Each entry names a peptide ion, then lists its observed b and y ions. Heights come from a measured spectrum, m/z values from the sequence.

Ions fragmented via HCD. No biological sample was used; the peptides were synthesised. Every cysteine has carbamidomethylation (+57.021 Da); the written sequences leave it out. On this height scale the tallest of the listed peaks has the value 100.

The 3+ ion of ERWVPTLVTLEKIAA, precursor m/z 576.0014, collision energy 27
mz 161.092 abund 18 y2
mz 373.226 abund 16 y7²⁺
mz 402.271 abund 15 y4
mz 422.761 abund 14 y8²⁺
mz 441.745 abund 33 b7²⁺
mz 491.279 abund 21 b8²⁺
mz 531.314 abund 62 y5
mz 541.803 abund 28 b9²⁺
mz 571.299 abund 29 b4
mz 644.398 abund 36 y6
mz 726.914 abund 7 b12²⁺
mz 745.445 abund 91 y7
mz 769.399 abund 53 b6
mz 783.456 abund 45 b13²⁺
mz 818.975 abund 11 b14²⁺
mz 844.514 abund 20 y8
mz 882.483 abund 100 b7
mz 981.552 abund 38 b8
mz 1082.599 abund 12 b9

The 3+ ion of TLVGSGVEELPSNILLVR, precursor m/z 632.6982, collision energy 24
mz 175.119 abund 9 y1
mz 215.139 abund 69 b2
mz 314.207 abund 15 b3
mz 387.271 abund 6 y3
mz 456.287 abund 23 y8²⁺
mz 500.355 abund 12 y4
mz 743.393 abund 8 b8
mz 791.944 abund 16 y15²⁺
mz 841.478 abund 40 y16²⁺
mz 872.436 abund 23 b9
mz 911.567 abund 100 y8
mz 1024.651 abund 8 y9
mz 1282.737 abund 6 y11

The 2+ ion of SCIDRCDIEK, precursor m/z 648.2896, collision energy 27
mz 147.113 abund 58 y1
mz 248.070 abund 37 b2
mz 276.155 abund 35 y2
mz 361.154 abund 4 b3
mz 389.239 abund 36 y3
mz 410.703 abund 5 y6²⁺
mz 454.173 abund 16 b7²⁺
mz 476.181 abund 11 b4
mz 510.716 abund 4 b8²⁺
mz 524.758 abund 4 y8²⁺
mz 575.237 abund 8 b9²⁺
mz 604.774 abund 10 y9²⁺
mz 632.282 abund 10 b5
mz 820.398 abund 20 y6
mz 907.340 abund 100 b7
mz 935.425 abund 11 y7
mz 1020.424 abund 65 b8
mz 1048.509 abund 13 y8
mz 1149.466 abund 95 b9

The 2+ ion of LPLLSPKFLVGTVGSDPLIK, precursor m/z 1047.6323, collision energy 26
mz 147.113 abund 6 y1
mz 211.144 abund 13 b2
mz 260.197 abund 8 y2
mz 324.228 abund 18 b3
mz 437.312 abund 9 b4
mz 470.334 abund 100 y4
mz 524.344 abund 19 b5
mz 585.361 abund 4 y5
mz 672.393 abund 4 y6
mz 729.414 abund 10 y7
mz 749.492 abund 3 b7
mz 785.964 abund 20 y15²⁺
mz 812.969 abund 9 b16²⁺
mz 828.483 abund 4 y8
mz 829.480 abund 11 y16²⁺
mz 861.495 abund 3 b17²⁺
mz 886.022 abund 10 y17²⁺
mz 896.560 abund 5 b8
mz 918.037 abund 11 b18²⁺
mz 929.530 abund 3 y9
mz 942.564 abund 6 y18²⁺
mz 974.580 abund 13 b19²⁺
mz 986.552 abund 19 y10
mz 991.090 abund 17 y19²⁺
mz 1009.644 abund 8 b9
mz 1085.620 abund 7 y11
mz 1108.713 abund 12 b10
mz 1198.704 abund 5 y12
mz 1345.773 abund 11 y13
mz 1365.850 abund 7 b13
mz 1509.904 abund 3 b15
mz 1570.920 abund 28 y15
mz 1624.931 abund 59 b16
mz 1657.952 abund 13 y16
mz 1771.036 abund 3 y17
mz 1835.068 abund 3 b18

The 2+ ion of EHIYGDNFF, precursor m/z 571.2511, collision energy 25
mz 166.086 abund 66 y1
mz 267.109 abund 8 b2
mz 313.155 abund 17 y2
mz 358.156 abund 2 b6²⁺
mz 380.193 abund 17 b3
mz 415.177 abund 7 b7²⁺
mz 427.198 abund 1 y3
mz 488.712 abund 9 b8²⁺
mz 543.256 abund 10 b4
mz 600.278 abund 4 b5
mz 715.305 abund 12 b6
mz 762.309 abund 1 y6
mz 829.348 abund 100 b7
mz 875.393 abund 1 y7
mz 976.416 abund 58 b8

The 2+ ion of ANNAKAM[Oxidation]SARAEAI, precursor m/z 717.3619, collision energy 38
mz 132.102 abund 9 y1
mz 186.087 abund 100 b2
mz 203.139 abund 7 y2
mz 300.130 abund 91 b3
mz 371.167 abund 40 b4
mz 499.262 abund 8 b5
mz 532.282 abund 36 y10²⁺
mz 559.320 abund 14 y5
mz 567.800 abund 12 y11²⁺
mz 570.299 abund 20 b6
mz 616.296 abund 15 b12²⁺
mz 624.822 abund 6 y12²⁺
mz 630.357 abund 23 y6
mz 717.389 abund 85 y7
mz 864.424 abund 40 y8
mz 935.461 abund 83 y9
mz 1063.556 abund 33 y10
mz 1134.594 abund 8 y11

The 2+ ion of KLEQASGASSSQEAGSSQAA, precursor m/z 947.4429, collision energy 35
mz 161.092 abund 20 y2
mz 242.186 abund 23 b2
mz 289.151 abund 61 y3
mz 371.229 abund 50 b3
mz 376.183 abund 37 y4
mz 463.215 abund 8 y5
mz 480.243 abund 6 b10²⁺
mz 499.287 abund 31 b4
mz 520.236 abund 24 y6
mz 523.759 abund 5 b11²⁺
mz 570.325 abund 73 b5
mz 587.789 abund 26 b12²⁺
mz 591.273 abund 37 y7
mz 652.310 abund 90 b13²⁺
mz 657.357 abund 60 b6
mz 687.828 abund 24 b14²⁺
mz 714.378 abund 29 b7
mz 716.339 abund 25 b15²⁺
mz 720.316 abund 9 y8
mz 759.855 abund 13 b16²⁺
mz 785.415 abund 100 b8
mz 803.371 abund 6 b17²⁺
mz 848.374 abund 5 y9
mz 867.400 abund 4 b18²⁺
mz 872.447 abund 56 b9
mz 902.919 abund 23 b19²⁺
mz 935.406 abund 3 y10
mz 959.479 abund 39 b10
mz 1046.511 abund 32 b11
mz 1174.570 abund 40 b12
mz 1303.612 abund 23 b13
mz 1374.650 abund 4 b14

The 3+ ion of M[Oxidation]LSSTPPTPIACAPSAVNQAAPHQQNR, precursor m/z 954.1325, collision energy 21
mz 175.119 abund 1 y1
mz 261.127 abund 13 b2
mz 348.159 abund 7 b3
mz 390.199 abund 1 y6²⁺
mz 425.718 abund 1 y7²⁺
mz 435.191 abund 1 b4
mz 536.238 abund 13 b5
mz 545.279 abund 1 y4
mz 633.291 abund 1 b6
mz 667.340 abund 1 y12²⁺
mz 759.382 abund 2 y14²⁺
mz 779.391 abund 3 y6
mz 794.901 abund 1 y15²⁺
mz 831.392 abund 2 b8
mz 850.428 abund 1 y7
mz 874.916 abund 1 y16²⁺
mz 910.434 abund 2 y17²⁺
mz 921.465 abund 2 y8
mz 1015.503 abund 7 y19²⁺
mz 1041.529 abund 1 b10
mz 1066.027 abund 1 y20²⁺
mz 1112.566 abund 1 b11
mz 1114.553 abund 5 y21²⁺
mz 1163.079 abund 100 y22²⁺
mz 1163.566 abund 92 y10
mz 1213.603 abund 7 y23²⁺
mz 1257.119 abund 6 y24²⁺
mz 1300.635 abund 9 y25²⁺
mz 1343.633 abund 1 b13
mz 1343.639 abund 1 b26²⁺
mz 1357.177 abund 1 y26²⁺

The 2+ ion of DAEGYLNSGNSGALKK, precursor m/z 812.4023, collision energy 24
mz 147.113 abund 23 y1
mz 187.071 abund 23 b2
mz 275.208 abund 14 y2
mz 316.114 abund 19 b3
mz 373.135 abund 31 b4
mz 388.292 abund 11 y3
mz 459.329 abund 6 y4
mz 516.350 abund 7 y5
mz 536.199 abund 44 b5
mz 544.807 abund 20 y11²⁺
mz 603.382 abund 14 y6
mz 626.338 abund 19 y12²⁺
mz 649.283 abund 24 b6
mz 654.849 abund 81 y13²⁺
mz 719.370 abund 62 y14²⁺
mz 754.889 abund 58 y15²⁺
mz 763.326 abund 8 b7
mz 774.447 abund 36 y8
mz 861.479 abund 36 y9
mz 975.522 abund 100 y10
mz 1088.606 abund 79 y11
mz 1251.669 abund 17 y12
mz 1308.691 abund 23 y13
mz 1349.597 abund 9 b14

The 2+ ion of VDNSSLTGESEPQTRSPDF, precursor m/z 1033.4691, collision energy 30
mz 215.103 abund 7 b2
mz 329.146 abund 11 b3
mz 378.166 abund 18 y3
mz 416.178 abund 8 b4
mz 465.198 abund 8 y4
mz 503.210 abund 5 b5
mz 616.294 abund 5 b6
mz 621.299 abund 15 y5
mz 717.341 abund 4 b7
mz 722.347 abund 13 y6
mz 782.368 abund 11 y14²⁺
mz 850.405 abund 4 y7
mz 903.405 abund 4 b9
mz 947.458 abund 100 y8
mz 1076.501 abund 15 y9
mz 1119.480 abund 2 b11
mz 1163.533 abund 32 y10
mz 1292.575 abund 11 y11
mz 1349.597 abund 45 y12
mz 1450.645 abund 35 y13
mz 1563.729 abund 11 y14
mz 1601.740 abund 4 b15
mz 1650.761 abund 3 y15
mz 1688.772 abund 3 b16

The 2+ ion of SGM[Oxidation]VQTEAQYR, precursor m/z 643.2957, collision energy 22
mz 145.061 abund 1 b2
mz 175.119 abund 13 y1
mz 292.096 abund 75 b3
mz 338.182 abund 24 y2
mz 391.165 abund 52 b4
mz 448.217 abund 2 y7²⁺
mz 466.241 abund 18 y3
mz 497.751 abund 2 y8²⁺
mz 519.223 abund 38 b5
mz 537.278 abund 35 y4
mz 571.269 abund 30 y9²⁺
mz 599.780 abund 5 y10²⁺
mz 620.271 abund 14 b6
mz 666.321 abund 39 y5
mz 749.313 abund 13 b7
mz 767.368 abund 93 y6
mz 820.351 abund 9 b8
mz 895.427 abund 100 y7
mz 948.409 abund 11 b9
mz 994.495 abund 61 y8
mz 1111.472 abund 7 b10

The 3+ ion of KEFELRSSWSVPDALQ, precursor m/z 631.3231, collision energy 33
mz 147.076 abund 90 y1
mz 258.145 abund 6 b2
mz 260.160 abund 15 y2
mz 534.256 abund 2 b4
mz 543.277 abund 5 y5
mz 582.296 abund 9 b9²⁺
mz 623.315 abund 6 y11²⁺
mz 625.812 abund 37 b10²⁺
mz 675.346 abund 100 b11²⁺
mz 679.857 abund 3 y12²⁺
mz 723.872 abund 9 b12²⁺
mz 744.378 abund 4 y13²⁺
mz 781.386 abund 67 b13²⁺
mz 816.904 abund 59 b14²⁺
mz 817.912 abund 25 y14²⁺
mz 873.446 abund 10 b15²⁺
mz 882.434 abund 3 y15²⁺
mz 890.473 abund 2 b7
mz 1163.584 abund 3 b9
mz 1250.616 abund 5 b10
mz 1349.685 abund 18 b11

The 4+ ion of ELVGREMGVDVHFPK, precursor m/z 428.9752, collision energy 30
mz 147.113 abund 26 y1
mz 243.134 abund 9 b2
mz 244.166 abund 45 y2
mz 264.650 abund 40 y4²⁺
mz 314.184 abund 56 y5²⁺
mz 371.698 abund 20 y6²⁺
mz 391.234 abund 44 y3
mz 421.232 abund 4 y7²⁺
mz 438.892 abund 2 y11³⁺
mz 449.743 abund 11 y8²⁺
mz 457.899 abund 100 y12³⁺
mz 490.922 abund 32 y13³⁺
mz 515.263 abund 2 y9²⁺
mz 528.293 abund 33 y4
mz 627.361 abund 15 y5
mz 686.346 abund 12 y12²⁺
mz 742.388 abund 43 y6
mz 841.457 abund 1 y7
mz 898.478 abund 6 y8

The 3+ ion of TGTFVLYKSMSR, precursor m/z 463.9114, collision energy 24
mz 159.076 abund 31 b2
mz 175.119 abund 5 y1
mz 260.124 abund 10 b3
mz 304.663 abund 4 y5²⁺
mz 386.195 abund 11 y6²⁺
mz 393.191 abund 8 y3
mz 442.737 abund 22 y7²⁺
mz 480.223 abund 28 y4
mz 492.271 abund 49 y8²⁺
mz 565.805 abund 60 y9²⁺
mz 608.308 abund 24 b11²⁺
mz 608.318 abund 24 y5
mz 616.329 abund 95 y10²⁺
mz 644.840 abund 100 y11²⁺
mz 771.382 abund 24 y6
mz 884.466 abund 19 y7
mz 983.534 abund 5 y8